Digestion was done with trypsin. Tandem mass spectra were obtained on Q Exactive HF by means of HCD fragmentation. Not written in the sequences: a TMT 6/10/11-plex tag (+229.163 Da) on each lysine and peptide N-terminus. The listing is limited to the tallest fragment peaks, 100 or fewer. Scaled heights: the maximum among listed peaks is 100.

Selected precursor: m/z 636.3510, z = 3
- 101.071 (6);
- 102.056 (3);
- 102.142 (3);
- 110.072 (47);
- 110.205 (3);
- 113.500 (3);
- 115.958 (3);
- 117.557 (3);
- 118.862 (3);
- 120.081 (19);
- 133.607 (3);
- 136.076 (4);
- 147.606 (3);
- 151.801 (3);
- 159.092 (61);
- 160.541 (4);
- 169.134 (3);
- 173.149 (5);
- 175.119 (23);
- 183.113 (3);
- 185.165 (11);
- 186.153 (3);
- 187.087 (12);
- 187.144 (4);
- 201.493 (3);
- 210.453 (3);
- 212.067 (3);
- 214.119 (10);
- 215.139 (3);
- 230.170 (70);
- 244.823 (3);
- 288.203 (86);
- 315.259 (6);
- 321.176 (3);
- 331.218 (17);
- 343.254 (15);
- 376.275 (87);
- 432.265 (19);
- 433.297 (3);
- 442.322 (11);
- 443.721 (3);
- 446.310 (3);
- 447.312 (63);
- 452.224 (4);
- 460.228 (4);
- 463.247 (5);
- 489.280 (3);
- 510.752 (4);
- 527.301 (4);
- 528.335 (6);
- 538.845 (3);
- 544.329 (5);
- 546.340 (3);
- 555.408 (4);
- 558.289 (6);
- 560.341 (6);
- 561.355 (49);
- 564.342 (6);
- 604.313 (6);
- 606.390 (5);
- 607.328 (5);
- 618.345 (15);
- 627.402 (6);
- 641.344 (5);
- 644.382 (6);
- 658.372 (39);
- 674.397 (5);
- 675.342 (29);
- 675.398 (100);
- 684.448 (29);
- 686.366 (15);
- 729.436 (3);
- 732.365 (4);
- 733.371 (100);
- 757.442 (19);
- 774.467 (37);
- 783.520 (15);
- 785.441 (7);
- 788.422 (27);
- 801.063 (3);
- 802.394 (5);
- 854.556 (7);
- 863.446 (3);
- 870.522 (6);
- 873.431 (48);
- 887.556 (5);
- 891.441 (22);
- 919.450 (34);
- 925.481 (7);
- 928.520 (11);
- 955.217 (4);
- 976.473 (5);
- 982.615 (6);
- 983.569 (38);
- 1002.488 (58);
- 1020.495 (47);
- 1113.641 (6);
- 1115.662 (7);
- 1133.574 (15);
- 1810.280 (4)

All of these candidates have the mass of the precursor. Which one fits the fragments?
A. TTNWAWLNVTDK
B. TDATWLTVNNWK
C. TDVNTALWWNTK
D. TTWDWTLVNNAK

Answer: D
Matched b and y ion counts: 3 for A, 2 for B, 2 for C and 13 for D.

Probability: 99%
Marked peaks: 376.275 is y(1) | 447.312 is y(2) | 561.355 is y(3) | 675.398 is y(4) | 774.467 is y(5) | 887.556 is y(6) | 331.218 is b(1) | 432.265 is b(2) | 618.345 is b(3) | 733.371 is b(4) | 919.450 is b(5) | 1020.495 is b(6) | 1133.574 is b(7) | 544.329 is y(3)-NH3 | 658.372 is y(4)-NH3 | 757.442 is y(5)-NH3 | 870.522 is y(6)-NH3 | 1002.488 is b(6)-H2O | 187.144 is TL-CO internal | 214.119 is VN internal | 215.139 is TL internal | 159.092 is Imm-W | 230.170 is cleaved tag